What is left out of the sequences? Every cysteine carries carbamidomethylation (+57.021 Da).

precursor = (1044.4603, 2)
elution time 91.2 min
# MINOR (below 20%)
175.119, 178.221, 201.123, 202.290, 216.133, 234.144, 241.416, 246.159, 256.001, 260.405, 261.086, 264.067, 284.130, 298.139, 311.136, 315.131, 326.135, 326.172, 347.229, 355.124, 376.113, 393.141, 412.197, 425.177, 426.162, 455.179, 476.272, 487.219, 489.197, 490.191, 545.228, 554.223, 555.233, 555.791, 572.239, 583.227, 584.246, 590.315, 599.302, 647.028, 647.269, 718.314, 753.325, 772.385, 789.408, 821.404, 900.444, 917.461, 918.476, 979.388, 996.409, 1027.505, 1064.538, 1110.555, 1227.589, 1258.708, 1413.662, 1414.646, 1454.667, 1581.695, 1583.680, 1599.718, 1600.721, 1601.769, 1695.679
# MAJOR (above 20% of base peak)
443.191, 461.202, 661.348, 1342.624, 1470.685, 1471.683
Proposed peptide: (pyro)-QSKTSCADMQKM(ox)LFEER
Match confidence: weak
Alternatives: (pyro)-QSKTSCADM(ox)QKMLFEER [very weak]
Too few site-determining ions to place the modification firmly.
Protein match: Chromosome-associated kinesin KIF4A (KIF4A, O95239)
Protein positions: 890-906
Ions assigned for the leading candidate: [(1342.624, "y10"), (1227.589, "y9"), (1413.662, "y11"), (175.119, "y1")]

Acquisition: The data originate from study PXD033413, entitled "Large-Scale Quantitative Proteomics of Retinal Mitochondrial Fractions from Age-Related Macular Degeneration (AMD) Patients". Material from Homo sapiens was analysed. Sample conditions: material: retinal pigment epithelium, organelle-enriched fraction; clinical group: early AMD (Minnesota Grading System stage 2). The proteins underwent trypsin digestion. Instrument: Orbitrap Fusion Lumos.